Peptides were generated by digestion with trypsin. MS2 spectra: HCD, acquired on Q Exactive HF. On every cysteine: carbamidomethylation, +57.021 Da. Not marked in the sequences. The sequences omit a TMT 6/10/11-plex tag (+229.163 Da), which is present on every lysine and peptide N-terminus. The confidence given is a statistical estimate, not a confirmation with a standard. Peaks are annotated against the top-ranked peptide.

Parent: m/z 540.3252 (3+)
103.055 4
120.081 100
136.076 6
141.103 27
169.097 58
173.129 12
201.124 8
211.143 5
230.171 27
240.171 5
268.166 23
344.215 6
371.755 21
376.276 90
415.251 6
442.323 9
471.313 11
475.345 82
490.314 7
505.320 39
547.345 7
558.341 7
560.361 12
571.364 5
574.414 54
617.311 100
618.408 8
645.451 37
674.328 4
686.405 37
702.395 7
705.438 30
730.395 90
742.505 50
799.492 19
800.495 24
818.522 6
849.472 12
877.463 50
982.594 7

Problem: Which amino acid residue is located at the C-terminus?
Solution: Residue: lysine (K).

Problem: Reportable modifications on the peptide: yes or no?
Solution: Modifications to report: none.

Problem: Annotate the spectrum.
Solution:
ion	m/z
immonium F	120.081
internal PA-CO	141.103
internal PA	169.097
whole tag	230.171
internal PAV	268.166
b1	344.215
y5^2	371.755
y1	376.276
b2	415.251
y2	475.345
y3	574.414
b4	617.311
y4	645.451
a5	702.395
b5	730.395
y5	742.505
a6	849.472
b6	877.463

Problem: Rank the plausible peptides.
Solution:
1. NASDLFPAVVK (99%)

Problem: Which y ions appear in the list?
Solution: y1, y2, y3, y4 and y5.